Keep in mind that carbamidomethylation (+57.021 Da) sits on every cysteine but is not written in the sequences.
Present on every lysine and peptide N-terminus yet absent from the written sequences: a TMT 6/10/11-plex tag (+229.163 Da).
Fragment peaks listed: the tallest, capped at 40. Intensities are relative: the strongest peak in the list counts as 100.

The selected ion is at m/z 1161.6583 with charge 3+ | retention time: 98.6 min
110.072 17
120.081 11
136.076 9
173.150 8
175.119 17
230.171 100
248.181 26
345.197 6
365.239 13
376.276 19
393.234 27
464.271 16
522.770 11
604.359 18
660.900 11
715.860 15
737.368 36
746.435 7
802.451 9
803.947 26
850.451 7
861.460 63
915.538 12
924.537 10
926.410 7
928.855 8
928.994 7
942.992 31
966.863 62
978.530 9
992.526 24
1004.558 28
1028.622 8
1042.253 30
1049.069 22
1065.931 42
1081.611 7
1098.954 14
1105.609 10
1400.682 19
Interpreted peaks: 393.234: b1 +Y, 464.271: b2 +A, 737.368: b5 +GTD, 850.451: b6 +I, 604.359: b7^2 +K, 660.900: b8^2 +L, 746.435: b10^2 +GN, 803.947: b11^2 +D, 861.460: b12^2 +D, 942.992: b13^2 +Y, 992.526: b14^2 +V, 1049.069: b15^2 +L, 1105.609: b16^2 +L, 365.239: a1, 136.076: immonium Y, 230.171: tag ion
Candidate: YAGTDIKLGNDDYVLLSEKDILAVVA 0.99
Elemental formula: C150[13C]12H263N32[15N]3O48; Calculated mass: 3481.9528 Da; Error: +0.1 ppm; Intensity explained: 51%; Backbone bonds with an ion: 13 of 25; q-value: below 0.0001; Taxon: Synechococcus elongatus

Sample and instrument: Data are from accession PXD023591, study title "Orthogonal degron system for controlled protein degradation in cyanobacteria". Organism of origin: Synechococcus elongatus PCC 7942 = FACHB-805. The study installs and optimizes an orthogonal degron system for inducible, controlled protein degradation in the cyanobacterium Synechococcus elongatus PCC 7942. Proteome-wide effects were assessed by TMT-labelled quantitative proteomics comparing uninduced cultures with cultures induced for 2 h and 4 h, three replicates each, all multiplexed in one run. Peptides were produced with trypsin as the protease.